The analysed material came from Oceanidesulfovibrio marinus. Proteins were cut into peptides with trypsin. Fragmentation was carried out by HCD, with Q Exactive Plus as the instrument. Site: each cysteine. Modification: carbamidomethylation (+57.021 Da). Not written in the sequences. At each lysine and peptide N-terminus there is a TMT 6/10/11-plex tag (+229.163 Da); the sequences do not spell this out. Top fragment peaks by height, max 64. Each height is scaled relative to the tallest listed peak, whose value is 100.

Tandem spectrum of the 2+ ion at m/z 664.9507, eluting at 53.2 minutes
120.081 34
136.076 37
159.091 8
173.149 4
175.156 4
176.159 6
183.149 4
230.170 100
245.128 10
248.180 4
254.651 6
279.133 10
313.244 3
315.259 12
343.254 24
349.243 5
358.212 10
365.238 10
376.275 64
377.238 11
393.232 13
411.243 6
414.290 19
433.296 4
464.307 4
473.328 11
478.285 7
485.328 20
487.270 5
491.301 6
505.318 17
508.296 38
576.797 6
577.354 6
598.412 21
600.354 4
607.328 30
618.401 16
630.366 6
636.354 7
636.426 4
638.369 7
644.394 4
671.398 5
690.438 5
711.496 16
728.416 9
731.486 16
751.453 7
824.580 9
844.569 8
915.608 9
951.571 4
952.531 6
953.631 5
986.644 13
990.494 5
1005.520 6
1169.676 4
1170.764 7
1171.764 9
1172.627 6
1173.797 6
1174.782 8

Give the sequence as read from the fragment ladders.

The neutral mass calculated from the precursor m/z 664.9507 and charge 2+ is 1327.887 Da.

Series: y; read from: C-terminus; start: water plus a proton (19.018):
y1 376.275: +357.257 = K(+229.16)
y2 505.318: +129.043 = E
y3 618.401: +113.083 = L/I
y4 731.486: +113.085 = L/I
y5 844.569: +113.083 = L/I
y6 915.608: +71.039 = A
y7 986.644: +71.036 = A
Between the last y ion and the whole peptide (MH+): 342.25 = L/I with the terminal +229.16

b ladder, starting at 1.007 for a proton, read from the N-terminus:
b1 343.254: +342.247 = L/I with the terminal +229.16
b2 414.290: +71.036 = A
b3 485.328: +71.038 = A
b4 598.412: +113.084 = L/I
b5 711.496: +113.084 = L/I
b6 824.580: +113.084 = L/I
b7 953.631: +129.051 = E
MH+ minus water minus the last b ion: 357.25 = K(+229.16)

Matched to LAALLIEK, 1327.884 Da calc. The steps do not tell L from I, so the letters chosen there are not shown by the ladders.

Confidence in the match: 99%
Labelled peaks: 230.170 intact tag, 376.275 y1, 343.254 b1, 598.412 b4, 485.328 b3, 414.290 b2, 505.318 y2, 618.401 y3, 711.496 b5, 731.486 y4, 986.644 y7, 315.259 a1, 915.608 y6, 824.580 b6, 844.569 y5, 953.631 b7
Probable co-eluting peptide: FTVLFDK (2+, m/z 664.41): 478.285 b2, 491.301 y2, 577.354 b3, 638.369 y3, 690.438 b4, 751.453 y4, 951.571 y6, 952.531 b6